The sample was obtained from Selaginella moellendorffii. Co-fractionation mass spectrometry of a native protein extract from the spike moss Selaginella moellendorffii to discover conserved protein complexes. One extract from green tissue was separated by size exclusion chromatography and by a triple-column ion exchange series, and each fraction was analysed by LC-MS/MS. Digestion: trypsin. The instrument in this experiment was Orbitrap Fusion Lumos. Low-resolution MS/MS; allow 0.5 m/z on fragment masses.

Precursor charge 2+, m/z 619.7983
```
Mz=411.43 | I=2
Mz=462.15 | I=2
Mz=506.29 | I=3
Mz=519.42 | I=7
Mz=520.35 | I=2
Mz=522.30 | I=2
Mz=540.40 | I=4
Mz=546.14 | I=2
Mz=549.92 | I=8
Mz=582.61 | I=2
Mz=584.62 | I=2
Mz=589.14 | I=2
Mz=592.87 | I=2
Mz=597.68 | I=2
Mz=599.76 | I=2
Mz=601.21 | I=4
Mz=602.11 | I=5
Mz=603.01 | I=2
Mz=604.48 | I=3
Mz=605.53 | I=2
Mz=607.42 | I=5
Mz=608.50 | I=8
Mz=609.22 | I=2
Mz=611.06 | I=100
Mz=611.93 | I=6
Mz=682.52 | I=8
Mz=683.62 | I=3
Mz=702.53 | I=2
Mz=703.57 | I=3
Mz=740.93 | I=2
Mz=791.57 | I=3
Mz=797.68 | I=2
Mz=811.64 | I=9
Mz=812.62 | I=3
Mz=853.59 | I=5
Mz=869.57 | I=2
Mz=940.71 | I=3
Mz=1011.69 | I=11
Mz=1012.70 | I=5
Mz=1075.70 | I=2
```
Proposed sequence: QVAEEYGSEVK (prob. 99%)
Mods: none | Theoretical neutral mass: 1237.5826 Da | Precursor mass error: -0.5 ppm | Matched intensity: 67% | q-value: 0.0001
Fragment ions: {"519.42": "y5", "682.52": "y6", "811.64": "y7", "940.71": "y8", "1011.69": "y9", "411.43": "b4-17", "540.40": "b5-17", "702.53": "b6-18", "703.57": "b6-17", "611.06": "prec-18(2+)", "520.35": "y5+i", "683.62": "y6+i", "812.62": "y7+i", "1012.70": "y9+i"}